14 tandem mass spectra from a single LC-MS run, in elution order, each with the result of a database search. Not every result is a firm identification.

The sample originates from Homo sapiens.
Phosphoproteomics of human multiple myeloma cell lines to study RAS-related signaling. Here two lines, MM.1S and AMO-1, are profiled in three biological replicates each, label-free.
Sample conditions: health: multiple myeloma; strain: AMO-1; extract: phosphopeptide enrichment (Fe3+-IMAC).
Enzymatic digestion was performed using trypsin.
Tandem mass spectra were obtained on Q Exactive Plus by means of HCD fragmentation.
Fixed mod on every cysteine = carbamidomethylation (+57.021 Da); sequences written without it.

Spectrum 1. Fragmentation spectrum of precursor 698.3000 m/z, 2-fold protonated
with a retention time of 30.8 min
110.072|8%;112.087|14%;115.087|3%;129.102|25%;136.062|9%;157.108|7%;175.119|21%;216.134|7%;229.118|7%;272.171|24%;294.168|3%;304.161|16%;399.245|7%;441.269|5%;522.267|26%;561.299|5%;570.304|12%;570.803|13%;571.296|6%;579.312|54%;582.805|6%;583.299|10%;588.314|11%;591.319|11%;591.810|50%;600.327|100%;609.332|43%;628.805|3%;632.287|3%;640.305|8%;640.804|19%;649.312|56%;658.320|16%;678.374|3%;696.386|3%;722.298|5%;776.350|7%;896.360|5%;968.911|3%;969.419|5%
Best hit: RQRS(+79.97)VS(+79.97)PYSR (0.85)
Formula: C51H88N20O22P2
Mass error: -0.2 ppm
Backbone bonds with an ion: 3 of 9
Protein match: Cyclin-dependent kinase 12 (CDK12, Q9NYV4)
Neutral mass: 1394.585 Da
Matched peaks: y1 (175.119), y4 (522.267), b3 (441.269), y1-18 (157.108), b6-98 (776.350), parent-98^2 (649.312), imm. R-17 (112.087)

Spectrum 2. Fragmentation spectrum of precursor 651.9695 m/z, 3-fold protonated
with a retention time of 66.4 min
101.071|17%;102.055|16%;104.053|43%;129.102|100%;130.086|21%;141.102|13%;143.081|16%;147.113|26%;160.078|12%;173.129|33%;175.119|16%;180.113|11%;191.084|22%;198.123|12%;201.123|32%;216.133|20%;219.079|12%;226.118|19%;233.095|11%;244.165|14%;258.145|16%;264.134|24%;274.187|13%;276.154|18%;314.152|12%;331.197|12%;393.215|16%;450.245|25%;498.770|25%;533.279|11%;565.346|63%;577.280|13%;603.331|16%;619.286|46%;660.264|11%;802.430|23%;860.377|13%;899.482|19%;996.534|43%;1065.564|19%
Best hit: LSMEDSKS(+79.97)PPPKATEEK (0.98)
Formula: C79H133N20O33PS
Mass error: +3.3 ppm
Backbone bonds with an ion: 7 of 16
Protein match: Regulation of nuclear pre-mRNA domain-containing protein 1B (RPRD1B, Q9NQG5)
Neutral mass: 1952.887 Da
Matched peaks: y1 (147.113), y2 (276.154), y5 (577.280), y7 (802.430), y8 (899.482), y8^2 (450.245), y9 (996.534), y9^2 (498.770), b2 (201.123), y1-18 (129.102), y1-17 (130.086), y2-18 (258.145), y10-98 (1065.564), y10-98^2 (533.279), b3-18 (314.152), b8-98 (860.377), a2 (173.129), int. SM-28 (191.084), int. SK-18 (198.123), int. SK (216.133), int. SM (219.079), imm. E (102.055), imm. M (104.053)

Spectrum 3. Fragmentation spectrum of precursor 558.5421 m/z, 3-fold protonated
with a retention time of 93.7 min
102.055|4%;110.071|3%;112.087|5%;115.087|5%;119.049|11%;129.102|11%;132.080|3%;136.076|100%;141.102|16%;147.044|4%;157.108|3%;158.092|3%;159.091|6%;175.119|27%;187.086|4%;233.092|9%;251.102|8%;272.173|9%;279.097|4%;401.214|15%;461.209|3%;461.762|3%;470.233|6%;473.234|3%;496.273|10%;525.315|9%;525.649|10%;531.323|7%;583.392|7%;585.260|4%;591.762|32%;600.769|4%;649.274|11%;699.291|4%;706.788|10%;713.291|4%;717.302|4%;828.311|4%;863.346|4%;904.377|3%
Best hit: YDDYRDYDS(+79.97)PER (0.99)
Formula: C68H93N18O30P
Mass error: +0.1 ppm
Backbone bonds with an ion: 5 of 11
Protein match: RNA-binding protein 5 (RBM5, P52756)
Neutral mass: 1672.604 Da
Matched peaks: y1 (175.119), y3 (401.214), b2 (279.097), b5 (713.291), b6 (828.311), y1-18 (157.108), y1-17 (158.092), y4-98 (470.233), y5-98 (585.260), y7-98 (863.346), y9-98^2 (591.762), y10-98^2 (649.274), y11-98^2 (706.788), a2 (251.102), imm. E (102.055), imm. R-17 (112.087), imm. Y (136.076)

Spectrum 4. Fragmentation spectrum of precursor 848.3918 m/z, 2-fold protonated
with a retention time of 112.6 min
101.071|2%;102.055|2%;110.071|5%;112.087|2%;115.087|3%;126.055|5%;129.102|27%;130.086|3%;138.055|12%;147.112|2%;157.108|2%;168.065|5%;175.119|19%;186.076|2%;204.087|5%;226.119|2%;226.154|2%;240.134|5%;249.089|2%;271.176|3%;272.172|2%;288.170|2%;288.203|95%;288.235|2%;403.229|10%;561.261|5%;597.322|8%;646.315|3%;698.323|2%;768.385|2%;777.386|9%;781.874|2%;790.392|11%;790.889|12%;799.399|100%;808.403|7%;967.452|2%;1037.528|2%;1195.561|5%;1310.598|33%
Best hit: TSTDRHS(+79.97)LSLDDIR (0.55); alternatively TSTDRHSLS(+79.97)LDDIR (0.40)
These differ only in where the modification sits.
Protein match: FERM domain-containing protein 6 (FRMD6, Q96NE9)
Neutral mass: 1694.769 Da
Matched peaks (first sequence): y1 (175.119), y2 (288.203), y3 (403.229), y10^2 (646.315), b5 (561.261), b6 (698.323), y1-18 (157.108), y2-17 (271.176), y9-98 (1037.528), y10-98^2 (597.322), b9-98 (967.452), b11-98 (1195.561), b12-98 (1310.598), parent-98^2 (799.399), imm. H (110.071), imm. R-17 (112.087)

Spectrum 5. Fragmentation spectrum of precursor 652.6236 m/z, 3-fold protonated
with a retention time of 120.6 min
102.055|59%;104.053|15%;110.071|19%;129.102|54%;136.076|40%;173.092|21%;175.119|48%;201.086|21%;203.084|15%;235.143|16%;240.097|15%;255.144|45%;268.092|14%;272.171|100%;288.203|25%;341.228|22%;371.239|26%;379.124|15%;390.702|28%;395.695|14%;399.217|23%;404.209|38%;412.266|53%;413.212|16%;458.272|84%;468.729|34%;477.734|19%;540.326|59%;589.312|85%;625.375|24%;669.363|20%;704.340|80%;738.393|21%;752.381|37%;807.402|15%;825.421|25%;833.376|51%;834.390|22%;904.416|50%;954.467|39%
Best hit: RLAAQES(+79.97)SEAEDMSVPR (0.75); alternatively RLAAQESS(+79.97)EAEDMSVPR (0.25)
These differ only in where the modification sits.
Protein match: WASH complex subunit 2C (WASHC2C, Q9Y4E1)
Neutral mass: 1954.849 Da
Matched peaks (first sequence): y1 (175.119), y2 (272.171), y3 (371.239), y4 (458.272), y5 (589.312), y6 (704.340), y7 (833.376), y8 (904.416), b3 (341.228), b4 (412.266), b5 (540.326), b6 (669.363), y2-17 (255.144), b7-98 (738.393), b8-98 (825.421), b8-98^2 (413.212), b9-98 (954.467), b9-98^2 (477.734), int. EA-28 (173.092), int. EA (201.086), imm. E (102.055), imm. M (104.053)

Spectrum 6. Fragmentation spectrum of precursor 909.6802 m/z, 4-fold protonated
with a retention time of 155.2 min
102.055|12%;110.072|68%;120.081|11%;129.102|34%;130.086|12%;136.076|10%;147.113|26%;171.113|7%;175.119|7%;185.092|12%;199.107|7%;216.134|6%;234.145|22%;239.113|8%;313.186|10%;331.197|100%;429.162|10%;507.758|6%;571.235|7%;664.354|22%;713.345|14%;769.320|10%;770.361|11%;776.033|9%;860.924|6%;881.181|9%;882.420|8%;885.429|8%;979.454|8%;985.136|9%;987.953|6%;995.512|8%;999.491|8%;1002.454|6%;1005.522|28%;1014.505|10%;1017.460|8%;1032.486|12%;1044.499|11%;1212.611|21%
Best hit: RGLLSNHTGS(+79.97)PRS(+79.97)PSTTYLHTPTPSEDAAIPSK (0.40); alternatively RGLLSNHTGS(+79.97)PRSPS(+79.97)TTYLHTPTPSEDAAIPSK (0.10); alternatively RGLLS(+79.97)NHTGSPRS(+79.97)PSTTYLHTPTPSEDAAIPSK (0.10); alternatively RGLLSNHTGS(+79.97)PRSPST(+79.97)TYLHTPTPSEDAAIPSK (0.05)
These differ only in where the modification sits.
Neutral mass: 3634.692 Da
Matched peaks (first sequence): y1 (147.113), y2 (234.145), y3 (331.197), y10 (1014.505), y10^2 (507.758), y12 (1212.611), b27^3 (1017.460), y1-18 (129.102), y1-17 (130.086), y2-18 (216.134), y3-18 (313.186), y19-18^2 (999.491), b10-98 (1005.522), b13-98^2 (713.345), b18-98^2 (987.953), b19-98^2 (1044.499), int. GL (171.113), int. PS (185.092), int. TP (199.107), int. HT (239.113), int. PSED (429.162), int. PSEDAA (571.235), imm. E (102.055), imm. H (110.072), imm. Y (136.076)

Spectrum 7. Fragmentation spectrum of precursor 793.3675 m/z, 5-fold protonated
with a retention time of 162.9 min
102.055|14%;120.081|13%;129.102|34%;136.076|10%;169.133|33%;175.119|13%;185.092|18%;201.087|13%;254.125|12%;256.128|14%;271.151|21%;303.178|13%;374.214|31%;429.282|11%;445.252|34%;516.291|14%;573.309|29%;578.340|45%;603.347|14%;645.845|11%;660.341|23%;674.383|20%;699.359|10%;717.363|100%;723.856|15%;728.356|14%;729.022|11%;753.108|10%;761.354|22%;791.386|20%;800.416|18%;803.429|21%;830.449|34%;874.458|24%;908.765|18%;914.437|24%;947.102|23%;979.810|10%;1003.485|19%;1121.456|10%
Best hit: NRPPLPAGTNSKGPPDFSS(+79.97)DEEREPT(+79.97)PVLGSGAAAAGR (0.45); alternatively NRPPLPAGTNSKGPPDFS(+79.97)SDEEREPT(+79.97)PVLGSGAAAAGR (0.35); alternatively NRPPLPAGTNSKGPPDFS(+79.97)S(+79.97)DEEREPTPVLGSGAAAAGR (0.10)
These differ only in where the modification sits.
Protein match: Lamina-associated polypeptide 2, isoform alpha (TMPO, P42166)
Neutral mass: 3961.801 Da
Matched peaks (first sequence): y1 (175.119), y3 (303.178), y4 (374.214), y5 (445.252), y6 (516.291), y7 (573.309), y8 (660.341), y9 (717.363), y10 (830.449), b2 (271.151), b5 (578.340), b13^2 (645.845), b16^2 (800.416), y9-18 (699.359), b2-17 (254.125), imm. E (102.055), imm. F (120.081)

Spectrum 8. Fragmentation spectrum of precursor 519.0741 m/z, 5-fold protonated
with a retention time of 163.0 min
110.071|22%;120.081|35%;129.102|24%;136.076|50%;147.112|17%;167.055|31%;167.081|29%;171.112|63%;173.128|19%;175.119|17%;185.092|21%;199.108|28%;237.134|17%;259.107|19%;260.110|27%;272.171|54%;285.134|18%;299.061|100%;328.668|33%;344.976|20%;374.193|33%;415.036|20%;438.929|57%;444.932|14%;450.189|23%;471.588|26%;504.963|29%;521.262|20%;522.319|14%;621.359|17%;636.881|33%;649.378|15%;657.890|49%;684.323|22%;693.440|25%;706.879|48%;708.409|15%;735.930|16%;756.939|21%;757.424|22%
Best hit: VHHFYPSLPTPLLRPSGRPS(+79.97)PR (0.80); alternatively VHHFYPSLPTPLLRPS(+79.97)GRPSPR (0.10)
These differ only in where the modification sits.
Protein match: Nuclear envelope pore membrane protein POM 121C (POM121C, A8CG34)
Neutral mass: 2590.334 Da
Matched peaks (first sequence): y1 (175.119), y2 (272.171), y12^2 (706.879), y12^3 (471.588), b2 (237.134), b3 (374.193), b4 (521.262), b5 (684.323), y12-98^2 (657.890), y13-98^2 (708.409), y14-98^2 (756.939), imm. H (110.071), imm. F (120.081), imm. Y (136.076)

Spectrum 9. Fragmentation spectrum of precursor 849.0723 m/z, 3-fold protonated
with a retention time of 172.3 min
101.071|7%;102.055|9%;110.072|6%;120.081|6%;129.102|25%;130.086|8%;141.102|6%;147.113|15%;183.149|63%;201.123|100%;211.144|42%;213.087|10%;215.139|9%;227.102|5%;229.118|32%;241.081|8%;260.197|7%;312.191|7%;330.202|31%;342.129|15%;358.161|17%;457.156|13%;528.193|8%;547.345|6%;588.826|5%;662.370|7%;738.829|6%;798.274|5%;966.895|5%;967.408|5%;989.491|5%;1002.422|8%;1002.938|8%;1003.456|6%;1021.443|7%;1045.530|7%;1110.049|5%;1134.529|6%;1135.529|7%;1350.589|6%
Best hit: DIEIS(+79.97)TEEEKDTGDLKDSSLLK (0.55); alternatively DIEIST(+79.97)EEEKDTGDLKDSSLLK (0.25); alternatively DIEISTEEEKDT(+79.97)GDLKDSSLLK (0.05)
These differ only in where the modification sits.
Protein match: La-related protein 7 (LARP7, Q4G0J3)
Neutral mass: 2544.195 Da
Matched peaks (first sequence): y1 (147.113), y2 (260.197), y5 (547.345), y6 (662.370), y11^2 (588.826), b2 (229.118), b3 (358.161), y1-18 (129.102), y1-17 (130.086), y19-98^2 (1045.530), y20-98^2 (1110.049), a2 (201.123), imm. E (102.055)

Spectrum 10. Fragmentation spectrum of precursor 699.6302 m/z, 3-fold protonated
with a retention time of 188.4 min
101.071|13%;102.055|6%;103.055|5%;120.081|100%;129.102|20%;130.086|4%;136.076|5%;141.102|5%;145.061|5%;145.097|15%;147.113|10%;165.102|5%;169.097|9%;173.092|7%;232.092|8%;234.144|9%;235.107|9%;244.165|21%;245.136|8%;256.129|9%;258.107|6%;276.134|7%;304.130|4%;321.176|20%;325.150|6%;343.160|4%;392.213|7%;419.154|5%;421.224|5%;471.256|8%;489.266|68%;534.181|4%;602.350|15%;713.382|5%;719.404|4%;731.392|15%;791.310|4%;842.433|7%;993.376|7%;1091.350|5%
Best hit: SGSLDDS(+79.97)FSDFQELPASSK (0.65); alternatively SGSLDDSFS(+79.97)DFQELPASSK (0.30)
These differ only in where the modification sits.
Protein match: Synergin gamma (SYNRG, Q9UMZ2)
Neutral mass: 2095.869 Da
Matched peaks (first sequence): y1 (147.113), y2 (234.144), y3 (321.176), y4 (392.213), y5 (489.266), y5^2 (245.136), y6 (602.350), y7 (731.392), b2 (145.061), b3 (232.092), b10 (1091.350), y1-18 (129.102), y1-17 (130.086), y5-18 (471.256), y7-18 (713.382), y8-18^2 (421.224), b10-98 (993.376), int. PA-28 (141.102), int. PA (169.097), int. FS (235.107), int. PAS (256.129), int. QE (258.107), int. FQ (276.134), int. PASS (343.160), imm. Q (101.071), imm. E (102.055), imm. F (120.081)

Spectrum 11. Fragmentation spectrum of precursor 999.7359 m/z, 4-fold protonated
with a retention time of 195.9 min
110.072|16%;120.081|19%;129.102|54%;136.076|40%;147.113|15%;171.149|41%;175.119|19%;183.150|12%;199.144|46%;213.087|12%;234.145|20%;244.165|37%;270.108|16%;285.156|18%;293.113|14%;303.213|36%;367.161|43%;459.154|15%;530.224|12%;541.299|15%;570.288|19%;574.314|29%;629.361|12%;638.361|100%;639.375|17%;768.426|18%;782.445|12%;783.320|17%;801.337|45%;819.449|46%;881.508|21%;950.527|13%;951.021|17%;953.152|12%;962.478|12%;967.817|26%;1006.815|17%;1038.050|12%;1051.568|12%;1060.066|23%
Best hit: VVLGDGVQLPPGDYSTT(+79.97)PGGTLFSTT(+79.97)PGGTRIIYDRK (0.15); alternatively VVLGDGVQLPPGDYSTT(+79.97)PGGTLFS(+79.97)TTPGGTRIIYDRK (0.05); alternatively VVLGDGVQLPPGDYS(+79.97)TTPGGTLFSTT(+79.97)PGGTRIIYDRK (0.05)
These differ only in where the modification sits.
Neutral mass: 3994.914 Da
Matched peaks (first sequence): y1 (147.113), y2 (303.213), y11^2 (638.361), b2 (199.144), b6 (541.299), b8 (768.426), b9 (881.508), y1-18 (129.102), y11-18^2 (629.361), y20-98^2 (1060.066), a2 (171.149), int. PGD (270.108), int. GVQ (285.156), int. PPGD (367.161), int. PPGDY (530.224), imm. F (120.081), imm. Y (136.076)

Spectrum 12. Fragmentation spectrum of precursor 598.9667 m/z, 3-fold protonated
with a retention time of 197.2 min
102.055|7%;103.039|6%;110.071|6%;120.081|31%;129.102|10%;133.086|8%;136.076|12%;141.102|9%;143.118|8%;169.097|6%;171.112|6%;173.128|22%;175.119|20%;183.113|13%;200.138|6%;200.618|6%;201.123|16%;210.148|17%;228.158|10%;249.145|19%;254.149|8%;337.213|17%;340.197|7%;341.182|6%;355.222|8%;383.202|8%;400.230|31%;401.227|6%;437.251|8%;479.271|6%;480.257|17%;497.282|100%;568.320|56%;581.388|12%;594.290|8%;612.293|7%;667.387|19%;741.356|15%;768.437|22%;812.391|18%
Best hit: SSGPTS(+79.97)LFAVTVAPPGAR (0.30); alternatively S(+79.97)SGPTSLFAVTVAPPGAR (0.25); alternatively SS(+79.97)GPTSLFAVTVAPPGAR (0.25); alternatively SSGPT(+79.97)SLFAVTVAPPGAR (0.15)
These differ only in where the modification sits.
Protein match: Heterogeneous nuclear ribonucleoprotein U (HNRNPU, Q00839)
Neutral mass: 1793.878 Da
Matched peaks (first sequence): y1 (175.119), y4 (400.230), y4^2 (200.618), y5 (497.282), y5^2 (249.145), y6 (568.320), y7 (667.387), y8 (768.437), y4-17 (383.202), y5-17 (480.257), b7-98 (612.293), int. AP-28 (141.102), int. AV-28 (143.118), int. AP (169.097), int. AV (171.112), int. VT-28 (173.128), int. VT-18 (183.113), int. VT (201.123), imm. F (120.081)

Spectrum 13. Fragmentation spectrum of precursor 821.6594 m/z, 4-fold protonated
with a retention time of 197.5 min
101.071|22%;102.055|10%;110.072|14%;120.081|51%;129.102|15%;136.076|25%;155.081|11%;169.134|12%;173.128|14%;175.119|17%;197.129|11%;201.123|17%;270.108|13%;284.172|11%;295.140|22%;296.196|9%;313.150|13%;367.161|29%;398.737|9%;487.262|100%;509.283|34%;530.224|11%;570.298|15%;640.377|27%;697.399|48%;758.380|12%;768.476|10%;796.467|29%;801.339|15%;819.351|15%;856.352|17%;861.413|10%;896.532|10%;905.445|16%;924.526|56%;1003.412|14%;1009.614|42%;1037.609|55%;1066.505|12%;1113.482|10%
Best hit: RVVLGDGVQLPPGDYSTTPGGTLFSTT(+79.97)PGGTR (0.85)
Formula: C140H224N39O50P
Mass error: +5.0 ppm
Backbone bonds with an ion: 8 of 31
Protein match: Eukaryotic translation initiation factor 4E-binding protein 1 (EIF4EBP1, Q13541)
Neutral mass: 3282.608 Da
Matched peaks: y1 (175.119), y5 (487.262), y8 (856.352), b6 (640.377), b7 (697.399), b8 (796.467), b8^2 (398.737), b9 (924.526), b10 (1037.609), y6-98 (570.298), y8-98 (758.380), y9-98 (905.445), b2-17^2 (120.081), a8 (768.476), a9 (896.532), a10 (1009.614), int. PG (155.081), int. PGD (270.108), int. TPGG (313.150), int. PPGD (367.161), int. PPGDY (530.224), imm. Q (101.071), imm. Y (136.076)

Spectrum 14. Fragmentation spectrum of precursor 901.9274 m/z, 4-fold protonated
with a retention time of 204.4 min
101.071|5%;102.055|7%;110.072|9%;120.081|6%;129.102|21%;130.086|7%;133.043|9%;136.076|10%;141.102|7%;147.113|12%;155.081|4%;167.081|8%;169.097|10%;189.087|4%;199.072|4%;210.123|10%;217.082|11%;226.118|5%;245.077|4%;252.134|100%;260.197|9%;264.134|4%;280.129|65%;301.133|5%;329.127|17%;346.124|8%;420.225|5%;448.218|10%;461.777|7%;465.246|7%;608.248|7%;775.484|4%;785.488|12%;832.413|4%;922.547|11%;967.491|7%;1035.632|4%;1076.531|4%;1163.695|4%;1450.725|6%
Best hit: (+42.01)-AS(+79.97)PPACPSEEDESLKGCELYVQLHGIQQVLK (0.85)
Formula: C152H243N40O55PS2
Mass error: +4.9 ppm
Backbone bonds with an ion: 7 of 30
Protein match: cAMP-dependent protein kinase type I-beta regulatory subunit (PRKAR1B, P31321)
Neutral mass: 3603.680 Da
Matched peaks: y1 (147.113), y2 (260.197), y7 (785.488), y8 (922.547), y8^2 (461.777), y9 (1035.632), y10 (1163.695), y28^3 (1076.531), y1-18 (129.102), y1-17 (130.086), b3-98 (280.129), b5-98 (448.218), b6-98 (608.248), int. PAC (329.127), int. SEE (346.124), imm. Q (101.071), imm. E (102.055), imm. H (110.072), imm. C(cam) (133.043), imm. Y (136.076)